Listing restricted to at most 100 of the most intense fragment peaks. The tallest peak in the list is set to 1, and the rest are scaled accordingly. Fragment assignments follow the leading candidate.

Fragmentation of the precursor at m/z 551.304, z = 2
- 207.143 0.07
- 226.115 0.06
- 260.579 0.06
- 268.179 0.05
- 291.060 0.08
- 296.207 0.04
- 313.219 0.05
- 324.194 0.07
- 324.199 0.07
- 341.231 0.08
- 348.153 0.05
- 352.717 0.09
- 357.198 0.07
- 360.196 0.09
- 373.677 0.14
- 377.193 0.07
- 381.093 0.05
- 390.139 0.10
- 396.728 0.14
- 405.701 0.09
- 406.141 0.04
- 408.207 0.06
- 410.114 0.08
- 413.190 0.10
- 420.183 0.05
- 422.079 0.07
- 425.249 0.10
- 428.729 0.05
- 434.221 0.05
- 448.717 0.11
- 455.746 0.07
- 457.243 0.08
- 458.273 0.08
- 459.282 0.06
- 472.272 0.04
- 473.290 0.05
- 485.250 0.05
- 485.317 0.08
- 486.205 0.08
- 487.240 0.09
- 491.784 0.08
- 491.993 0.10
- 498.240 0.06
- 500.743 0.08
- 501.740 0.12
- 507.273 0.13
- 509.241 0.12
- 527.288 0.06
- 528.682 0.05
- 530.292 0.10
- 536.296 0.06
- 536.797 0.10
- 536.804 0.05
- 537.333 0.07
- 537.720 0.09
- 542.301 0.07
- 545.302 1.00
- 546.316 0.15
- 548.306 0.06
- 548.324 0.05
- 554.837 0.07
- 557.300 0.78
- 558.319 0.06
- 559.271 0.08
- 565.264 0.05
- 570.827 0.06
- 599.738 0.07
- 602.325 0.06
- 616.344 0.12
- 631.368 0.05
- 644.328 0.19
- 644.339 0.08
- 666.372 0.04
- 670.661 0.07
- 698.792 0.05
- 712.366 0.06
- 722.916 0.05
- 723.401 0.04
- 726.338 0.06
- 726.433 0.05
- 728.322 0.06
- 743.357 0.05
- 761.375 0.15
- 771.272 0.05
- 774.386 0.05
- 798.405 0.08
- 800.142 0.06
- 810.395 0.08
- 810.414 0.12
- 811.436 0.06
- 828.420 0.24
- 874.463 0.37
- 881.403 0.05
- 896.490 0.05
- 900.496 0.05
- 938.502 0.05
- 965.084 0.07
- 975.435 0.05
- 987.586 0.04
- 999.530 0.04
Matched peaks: 458.27 -> y4, 545.30 -> y5, 761.38 -> y7, 874.46 -> y8, 341.23 -> b3, 557.30 -> b5, 644.34 -> b6, 828.42 -> b8, 527.29 -> y5-H2O, 743.36 -> y7-H2O, 428.73 -> y8-H2O²⁺, 507.27 -> y9-NH3²⁺, 324.20 -> b3-NH3, 425.25 -> b4-NH3, 810.41 -> b8-H2O, 616.34 -> a6, 542.30 -> precursor-H2O²⁺
Peptide call: ARITDSPSVR
Match probability: 99%
Alternative assignments: n/a
PTMs: none
Elemental formula: C45H80N16O16
Source protein: Ankyrin-1 (Ank1, Q02357)
Protein positions: 1670-1679
Organism: Mus musculus
Measured neutral mass: 1100.593 Da
Residues the ladder does not order: A1-R2, T4-D5, P7-S8, V9-R10

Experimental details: Sample: Mus musculus. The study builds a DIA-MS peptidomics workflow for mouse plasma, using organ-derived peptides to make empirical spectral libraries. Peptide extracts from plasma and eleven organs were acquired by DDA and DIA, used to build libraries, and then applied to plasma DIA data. Sample conditions: material: kidney; extract: endogenous peptide extract. Data were acquired on peptides that had not been treated with a protease. Source instrument: timsTOF HT.